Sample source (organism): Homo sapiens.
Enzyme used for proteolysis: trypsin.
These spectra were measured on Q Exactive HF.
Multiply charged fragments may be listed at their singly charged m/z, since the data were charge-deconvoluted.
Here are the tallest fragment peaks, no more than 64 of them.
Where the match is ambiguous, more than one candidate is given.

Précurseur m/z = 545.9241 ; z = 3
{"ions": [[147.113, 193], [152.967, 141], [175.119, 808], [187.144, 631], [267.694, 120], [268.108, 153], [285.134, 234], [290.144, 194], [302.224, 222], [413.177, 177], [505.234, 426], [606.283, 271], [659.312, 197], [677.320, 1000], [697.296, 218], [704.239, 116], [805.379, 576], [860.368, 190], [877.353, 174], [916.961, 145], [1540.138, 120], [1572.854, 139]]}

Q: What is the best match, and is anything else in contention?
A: FHPNSNYVATGSADR (prob. 99%)

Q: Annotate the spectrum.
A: 175.12 (y1), 290.14 (y2), 505.23 (y5), 606.28 (y6), 677.32 (y7), 285.13 (b2), 697.30 (b6), 860.37 (b7), 659.31 (y7-18), 413.18 (internal-PNSN)

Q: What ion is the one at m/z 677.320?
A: The ion at m/z 677.320 is y7, corresponding to the last 7 residues (ATGSADR), charge 1+.